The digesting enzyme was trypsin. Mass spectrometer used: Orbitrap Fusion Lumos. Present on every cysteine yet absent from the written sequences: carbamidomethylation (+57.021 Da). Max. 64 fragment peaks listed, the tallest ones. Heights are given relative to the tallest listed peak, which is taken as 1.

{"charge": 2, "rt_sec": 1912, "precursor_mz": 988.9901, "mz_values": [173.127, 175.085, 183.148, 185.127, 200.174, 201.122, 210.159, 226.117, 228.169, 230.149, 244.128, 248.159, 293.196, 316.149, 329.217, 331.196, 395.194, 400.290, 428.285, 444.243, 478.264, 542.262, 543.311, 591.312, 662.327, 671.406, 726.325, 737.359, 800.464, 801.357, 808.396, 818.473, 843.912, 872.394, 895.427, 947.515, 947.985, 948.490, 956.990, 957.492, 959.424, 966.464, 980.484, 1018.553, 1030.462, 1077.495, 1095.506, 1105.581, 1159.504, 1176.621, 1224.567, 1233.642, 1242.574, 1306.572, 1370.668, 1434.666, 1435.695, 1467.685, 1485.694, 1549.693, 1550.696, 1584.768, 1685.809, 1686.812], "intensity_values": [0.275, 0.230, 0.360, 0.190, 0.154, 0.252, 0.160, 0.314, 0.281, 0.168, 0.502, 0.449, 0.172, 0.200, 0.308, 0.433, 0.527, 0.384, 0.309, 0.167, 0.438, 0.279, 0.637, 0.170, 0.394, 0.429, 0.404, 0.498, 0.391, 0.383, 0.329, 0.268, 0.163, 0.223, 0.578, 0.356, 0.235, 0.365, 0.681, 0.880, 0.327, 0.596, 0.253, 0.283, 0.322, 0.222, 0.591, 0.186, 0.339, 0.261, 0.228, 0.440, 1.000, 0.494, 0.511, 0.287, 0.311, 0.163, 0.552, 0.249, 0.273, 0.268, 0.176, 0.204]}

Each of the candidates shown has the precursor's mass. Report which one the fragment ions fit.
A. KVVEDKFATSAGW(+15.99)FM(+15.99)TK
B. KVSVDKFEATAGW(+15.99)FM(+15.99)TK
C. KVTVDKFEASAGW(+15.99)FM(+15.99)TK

It is C, KVTVDKFEASAGW(+15.99)FM(+15.99)TK. The b and y ions that match come to 12 for A, 10 for B and 22 for C.

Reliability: very likely, 90%
Annotated peaks: 173.13 -> int VT-CO | 200.17 -> a2 | 201.12 -> int VT | 210.16 -> b2-H2O | 228.17 -> b2 | 230.15 -> y2-H2O | 244.13 -> int DK | 248.16 -> y2 | 316.15 -> int TVD | 329.22 -> b3 | 331.20 -> y3-CH4SO | 395.19 -> y3 | 400.29 -> a4 | 428.29 -> b4 | 444.24 -> int TVDK | 478.26 -> y4-CH4SO | 542.26 -> y4 | 543.31 -> b5 | 671.41 -> b6 | 726.33 -> y5-H2O | 737.36 -> y6-CH4SO | 800.46 -> b7-H2O | 801.36 -> y6 | 808.40 -> y7-CH4SO | 818.47 -> b7 | 872.39 -> y7 | 895.43 -> y8-CH4SO | 947.52 -> b8 | 956.99 -> precursor-CH4SO^2 | 957.49 -> precursor-CH4SO^2 13C | 959.42 -> y8 | 966.46 -> y9-CH4SO | 980.48 -> precursor-NH3^2 | 1018.55 -> b9 | 1030.46 -> y9 | 1095.51 -> y10-CH4SO | 1105.58 -> b10 | 1159.50 -> y10 | 1176.62 -> b11 | 1233.64 -> b12 | 1242.57 -> y11-CH4SO | 1306.57 -> y11 | 1370.67 -> y12-CH4SO | 1434.67 -> y12 | 1485.69 -> y13-CH4SO | 1549.69 -> y13 | 1550.70 -> y13 13C | 1584.77 -> y14-CH4SO | 1685.81 -> y15-CH4SO | 1686.81 -> y15-CH4SO 13C